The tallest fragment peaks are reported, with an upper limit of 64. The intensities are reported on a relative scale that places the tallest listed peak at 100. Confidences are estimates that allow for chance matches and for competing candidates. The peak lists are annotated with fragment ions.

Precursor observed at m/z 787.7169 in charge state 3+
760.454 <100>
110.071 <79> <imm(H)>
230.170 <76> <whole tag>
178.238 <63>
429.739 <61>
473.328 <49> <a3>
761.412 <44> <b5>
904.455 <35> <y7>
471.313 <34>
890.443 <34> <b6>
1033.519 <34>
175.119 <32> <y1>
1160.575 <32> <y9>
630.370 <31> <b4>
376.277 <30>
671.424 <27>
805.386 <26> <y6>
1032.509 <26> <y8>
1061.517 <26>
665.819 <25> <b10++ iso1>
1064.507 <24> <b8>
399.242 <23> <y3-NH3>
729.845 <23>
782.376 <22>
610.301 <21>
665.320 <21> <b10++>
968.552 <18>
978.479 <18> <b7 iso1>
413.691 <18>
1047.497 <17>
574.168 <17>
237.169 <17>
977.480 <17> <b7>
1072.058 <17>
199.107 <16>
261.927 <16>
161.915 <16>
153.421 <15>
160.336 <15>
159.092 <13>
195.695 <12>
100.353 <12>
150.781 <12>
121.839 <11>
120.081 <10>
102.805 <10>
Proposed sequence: (+229.16)-SLAEMESSHQQVMEELQR
Probability: 0.99
Lower-ranked matches: none found
Modified residues: a TMT 6/10/11-plex tag on the N-terminus; Theoretical neutral mass: 2360.1303 Da; Error: -0.6 ppm; Cleavages seen: 10 of 17; From protein: PH domain-containing protein (DEF6, A0ABI8A342); Species: Felis catus; Residues the ladder does not order: S1-E4, M13-Q17

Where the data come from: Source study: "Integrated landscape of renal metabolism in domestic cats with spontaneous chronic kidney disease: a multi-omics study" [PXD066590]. Sample species: Felis catus. Conditions of this sample: material: kidney medulla. The protease used was trypsin. Note that the instrument was Orbitrap Fusion Lumos.